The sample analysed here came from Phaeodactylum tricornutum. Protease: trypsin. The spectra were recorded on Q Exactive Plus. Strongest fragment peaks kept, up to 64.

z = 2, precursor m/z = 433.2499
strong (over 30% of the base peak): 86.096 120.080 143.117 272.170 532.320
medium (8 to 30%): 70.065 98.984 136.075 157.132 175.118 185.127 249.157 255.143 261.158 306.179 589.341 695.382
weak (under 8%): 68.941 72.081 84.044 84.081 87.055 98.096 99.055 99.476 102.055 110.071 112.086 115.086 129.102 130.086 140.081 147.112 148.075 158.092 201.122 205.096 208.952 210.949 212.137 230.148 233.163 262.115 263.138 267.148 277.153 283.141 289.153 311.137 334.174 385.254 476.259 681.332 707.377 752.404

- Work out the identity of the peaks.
  70.065,P immonium
86.096,L/I immonium
112.086,R-NH3 immonium
120.080,F immonium
136.075,Y immonium
158.092,y1-NH3
175.118,y1
205.096,internal-GF
249.157,a2
255.143,y2-NH3
272.170,y2
277.153,b2
334.174,internal-YLG
476.259,y4
589.341,y5
752.404,y6

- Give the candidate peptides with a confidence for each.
  LYLGFPR, probability 98%

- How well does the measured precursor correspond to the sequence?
  The calculated value is m/z 433.2502, and the resulting error is -0.6 ppm.

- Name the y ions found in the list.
  y1, y2, y4, y5 and y6.

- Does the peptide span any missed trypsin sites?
  No missed sites.

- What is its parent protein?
  Uncharacterized protein (PTTT1_LOCUS30572, A0A8J9X8C0), residues 874 to 880.